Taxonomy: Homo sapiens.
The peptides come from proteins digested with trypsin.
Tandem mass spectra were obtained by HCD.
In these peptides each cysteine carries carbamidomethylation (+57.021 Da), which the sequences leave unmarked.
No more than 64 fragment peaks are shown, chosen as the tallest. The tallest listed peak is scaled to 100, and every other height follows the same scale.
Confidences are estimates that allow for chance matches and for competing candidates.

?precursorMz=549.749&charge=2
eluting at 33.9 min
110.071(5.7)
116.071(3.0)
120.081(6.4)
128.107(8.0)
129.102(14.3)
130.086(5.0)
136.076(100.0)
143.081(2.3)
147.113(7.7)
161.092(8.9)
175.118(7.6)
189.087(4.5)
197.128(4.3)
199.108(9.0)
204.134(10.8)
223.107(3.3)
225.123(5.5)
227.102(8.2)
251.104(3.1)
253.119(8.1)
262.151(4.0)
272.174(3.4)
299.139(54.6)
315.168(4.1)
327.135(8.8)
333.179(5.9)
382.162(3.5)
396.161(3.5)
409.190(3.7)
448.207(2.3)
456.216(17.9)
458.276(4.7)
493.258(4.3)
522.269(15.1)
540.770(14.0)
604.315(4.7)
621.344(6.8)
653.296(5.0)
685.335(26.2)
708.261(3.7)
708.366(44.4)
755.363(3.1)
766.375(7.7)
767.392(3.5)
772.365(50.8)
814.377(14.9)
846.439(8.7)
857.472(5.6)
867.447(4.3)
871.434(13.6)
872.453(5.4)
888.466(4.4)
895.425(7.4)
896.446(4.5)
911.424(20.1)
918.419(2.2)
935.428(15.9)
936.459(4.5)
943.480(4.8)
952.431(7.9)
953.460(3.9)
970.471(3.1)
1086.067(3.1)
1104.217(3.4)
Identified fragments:
175.12 y1 +R
262.15 y2 +S
409.19 y3 +M[Oxidation]
522.27 y4 +L
685.34 y5 +Y
772.37 y6 +S
935.43 y7 +Y
327.14 b2 +YY
458.28 y4-CH4SO
708.37 y6-CH4SO
871.43 y7-CH4SO
396.16 b3-H2O
299.14 a2
223.11 internal-YS-CO
251.10 internal-YS
136.08 immonium Y
Assignment: YYSYLM[Oxidation]SR
How sure: 99%
Molecular formula: C50H71N11O15S
Calculated mass: 1097.4852 Da
Bonds covered: 7 of 7
From protein: Mitochondrial intermediate peptidase (MIPEP, Q99797)
Position in protein: 632-639
Species: Homo sapiens
Order not fixed by the main ion series: none